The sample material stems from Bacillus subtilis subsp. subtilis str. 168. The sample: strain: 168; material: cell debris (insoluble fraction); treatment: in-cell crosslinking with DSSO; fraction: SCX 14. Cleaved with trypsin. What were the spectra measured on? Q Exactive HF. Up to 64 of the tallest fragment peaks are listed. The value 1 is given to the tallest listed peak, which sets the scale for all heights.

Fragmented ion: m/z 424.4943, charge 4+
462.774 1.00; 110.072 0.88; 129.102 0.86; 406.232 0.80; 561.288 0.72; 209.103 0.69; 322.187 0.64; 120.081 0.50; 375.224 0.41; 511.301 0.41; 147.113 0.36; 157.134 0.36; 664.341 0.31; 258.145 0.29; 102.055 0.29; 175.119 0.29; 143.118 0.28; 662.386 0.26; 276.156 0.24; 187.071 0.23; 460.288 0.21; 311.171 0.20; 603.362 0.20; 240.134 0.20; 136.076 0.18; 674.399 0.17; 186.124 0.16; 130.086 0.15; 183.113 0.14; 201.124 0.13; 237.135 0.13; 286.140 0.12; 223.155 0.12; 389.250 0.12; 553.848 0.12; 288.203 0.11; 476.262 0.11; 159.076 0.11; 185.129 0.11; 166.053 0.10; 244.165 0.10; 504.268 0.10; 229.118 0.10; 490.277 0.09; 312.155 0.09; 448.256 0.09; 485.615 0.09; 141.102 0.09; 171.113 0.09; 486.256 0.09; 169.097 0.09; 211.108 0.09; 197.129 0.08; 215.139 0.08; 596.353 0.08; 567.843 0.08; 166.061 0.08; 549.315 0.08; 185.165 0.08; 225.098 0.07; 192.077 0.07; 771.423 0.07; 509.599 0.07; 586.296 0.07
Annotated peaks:
- y1, 147.113
- y2, 276.156
- y3, 375.224
- y4, 504.268
- y5, 561.288
- y7, 771.423
- b2, 209.103
- b3, 322.187
- b5, 476.262
- b7, 674.399
- b8(2+), 406.232
- b9(2+), 462.774
- b10(2+), 511.301
- b11(2+), 567.843
- b12(2+), 596.353
- y1-18, 129.102
- y1-17, 130.086
- y2-18, 258.145
- y4-18, 486.256
- int(LG-28), 143.118
- int(GE-28), 159.076
- int(LG), 171.113
- int(GE), 187.071
- int(EV-28), 201.124
- int(EV-18), 211.108
- int(EV), 229.118
- int(VH), 237.135
- int(GEV), 286.140
- int(PGVVH), 490.277
- int(PGVVHI), 603.362
- immonium E, 102.055
- immonium H, 110.072
Potential peptides:
1) AHIPGVVHIPLGEVEK, 99%
Modified residues: none; Calculated mass: 1693.9515 Da; Explained intensity: 68%; From protein: Putative sulfur carrier protein YrkF (yrkF, P54433); Protein positions: 119-134; Order not fixed by the main ion series: A1-H2, P4-G5